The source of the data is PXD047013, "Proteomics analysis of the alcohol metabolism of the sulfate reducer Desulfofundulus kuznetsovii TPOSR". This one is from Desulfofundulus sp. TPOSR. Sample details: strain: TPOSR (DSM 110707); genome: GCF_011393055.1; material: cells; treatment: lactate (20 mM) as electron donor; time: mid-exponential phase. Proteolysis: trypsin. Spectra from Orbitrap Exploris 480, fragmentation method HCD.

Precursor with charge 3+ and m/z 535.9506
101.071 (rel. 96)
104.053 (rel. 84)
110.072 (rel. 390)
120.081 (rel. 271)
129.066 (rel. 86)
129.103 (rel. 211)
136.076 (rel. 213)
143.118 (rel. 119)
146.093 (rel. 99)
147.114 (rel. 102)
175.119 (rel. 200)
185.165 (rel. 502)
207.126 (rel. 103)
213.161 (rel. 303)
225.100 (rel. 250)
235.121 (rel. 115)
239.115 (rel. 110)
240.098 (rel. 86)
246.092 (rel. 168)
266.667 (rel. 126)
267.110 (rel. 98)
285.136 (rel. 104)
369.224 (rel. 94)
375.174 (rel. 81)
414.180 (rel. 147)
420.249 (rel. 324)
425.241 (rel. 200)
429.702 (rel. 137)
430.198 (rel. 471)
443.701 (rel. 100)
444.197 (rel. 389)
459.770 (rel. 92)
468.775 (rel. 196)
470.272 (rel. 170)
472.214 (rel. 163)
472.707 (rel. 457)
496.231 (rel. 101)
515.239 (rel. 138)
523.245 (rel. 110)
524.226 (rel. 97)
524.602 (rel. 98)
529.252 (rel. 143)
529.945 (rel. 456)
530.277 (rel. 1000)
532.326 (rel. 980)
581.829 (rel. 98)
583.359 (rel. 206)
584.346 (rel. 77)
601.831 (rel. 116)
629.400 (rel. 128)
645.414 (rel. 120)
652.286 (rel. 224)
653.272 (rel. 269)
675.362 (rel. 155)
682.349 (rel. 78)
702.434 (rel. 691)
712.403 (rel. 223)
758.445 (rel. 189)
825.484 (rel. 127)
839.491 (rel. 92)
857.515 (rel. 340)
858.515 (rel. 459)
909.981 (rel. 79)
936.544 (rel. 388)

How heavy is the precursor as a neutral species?
Take the m/z, subtract 1.00728, multiply what remains by 3, and you get 1604.830 Da.

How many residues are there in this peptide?
Number of residues: 13.

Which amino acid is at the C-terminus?
Arginine (R)

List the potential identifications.
QQFHEPHGLPIFR (very high, 99%)

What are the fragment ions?
175.119 y1 | 532.326 y4 | 266.667 y4(2+) | 645.414 y5 | 702.434 y6 | 839.491 y7 | 420.249 y7(2+) | 936.544 y8 | 468.775 y8(2+) | 601.831 y10(2+) | 675.362 y11(2+) | 239.115 b2-H2O | 240.098 b2-NH3 | 523.245 b4-H2O | 524.226 b4-NH3 | 652.286 b5-H2O | 653.272 b5-NH3 | 375.174 b6-H2O(2+) | 443.701 b7-H2O(2+) | 444.197 b7-NH3(2+) | 472.214 b8-H2O(2+) | 472.707 b8-NH3(2+) | 529.252 b9-NH3(2+) | 101.071 a1 | 529.945 precursor-H2O(3+) | 530.277 precursor-NH3(3+) | 207.126 internal-PH-CO | 235.121 internal-PH | 267.110 internal-HE | 285.136 internal-FH | 414.180 internal-FHE | 110.072 imm H | 120.081 imm F
Likely interfering peptide: MNLEITPPR/2 at m/z 535.79, with 246.092 b2 | 369.224 y3 | 470.272 y4 | 583.359 y5 | 712.403 y6 | 825.484 y7